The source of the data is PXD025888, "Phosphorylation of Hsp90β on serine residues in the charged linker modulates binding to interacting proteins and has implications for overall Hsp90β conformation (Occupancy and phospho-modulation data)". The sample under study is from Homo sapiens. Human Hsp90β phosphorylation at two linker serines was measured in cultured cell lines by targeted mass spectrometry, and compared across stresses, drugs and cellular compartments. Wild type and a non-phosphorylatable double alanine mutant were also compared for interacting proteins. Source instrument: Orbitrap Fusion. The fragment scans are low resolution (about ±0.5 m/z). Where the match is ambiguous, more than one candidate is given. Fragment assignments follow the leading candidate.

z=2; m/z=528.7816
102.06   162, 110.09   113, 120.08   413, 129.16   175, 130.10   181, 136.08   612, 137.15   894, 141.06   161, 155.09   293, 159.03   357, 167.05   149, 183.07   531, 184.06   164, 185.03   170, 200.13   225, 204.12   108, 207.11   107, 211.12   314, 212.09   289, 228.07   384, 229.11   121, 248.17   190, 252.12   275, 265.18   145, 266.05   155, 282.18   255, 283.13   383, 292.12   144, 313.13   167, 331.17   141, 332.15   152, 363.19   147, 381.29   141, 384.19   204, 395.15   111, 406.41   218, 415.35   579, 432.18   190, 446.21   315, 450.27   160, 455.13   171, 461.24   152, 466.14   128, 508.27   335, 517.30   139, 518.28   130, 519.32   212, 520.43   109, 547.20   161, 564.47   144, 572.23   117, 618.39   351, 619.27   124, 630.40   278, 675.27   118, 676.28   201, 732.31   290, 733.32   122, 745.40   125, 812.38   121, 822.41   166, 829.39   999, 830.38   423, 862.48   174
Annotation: 136.08 imm(Y) | 137.15 y1-H2O+ | 155.09 y1+ | 200.13 a2+ | 211.12 b2-NH3+ | 228.07 b2+ | 265.18 y2-H2O+ | 283.13 y2+ | 415.35 y7++ | 446.21 y3+ | 517.30 y4+ | 618.39 y5+ | 619.27 y5+ M+1 | 732.31 y6+ | 733.32 y6+ M+1 | 812.38 y7-NH3+ | 829.39 y7+ | 830.38 y7+ M+1
Rank 1: INPNTAYQK(+8)
Estimated confidence: almost certain
Precursor error: -0.4 ppm
Cleavages seen: 7 of 8